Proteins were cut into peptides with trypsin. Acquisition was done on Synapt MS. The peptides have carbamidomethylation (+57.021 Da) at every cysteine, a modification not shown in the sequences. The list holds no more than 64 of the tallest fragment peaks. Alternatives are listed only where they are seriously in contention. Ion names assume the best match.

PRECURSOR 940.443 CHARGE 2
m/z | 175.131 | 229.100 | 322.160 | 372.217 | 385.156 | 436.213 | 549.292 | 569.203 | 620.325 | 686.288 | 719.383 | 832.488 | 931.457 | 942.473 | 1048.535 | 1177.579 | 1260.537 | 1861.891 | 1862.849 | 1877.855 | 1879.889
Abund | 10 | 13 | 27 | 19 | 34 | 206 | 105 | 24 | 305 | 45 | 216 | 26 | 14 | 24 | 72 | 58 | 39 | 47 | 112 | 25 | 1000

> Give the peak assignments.
229.100 = b2; 322.160 = y2; 385.156 = b4-H2O; 436.213 = y3; 549.292 = y4; 620.325 = y5; 686.288 = b7-NH3; 719.383 = y6; 832.488 = y7; 931.457 = prec-H2O++; 1048.535 = y9; 1177.579 = y10; 1260.537 = b12; 1879.889 = prec

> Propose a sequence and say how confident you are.
#1 NNSSSNVEDTIVALNM[Oxidation]R, high, 99%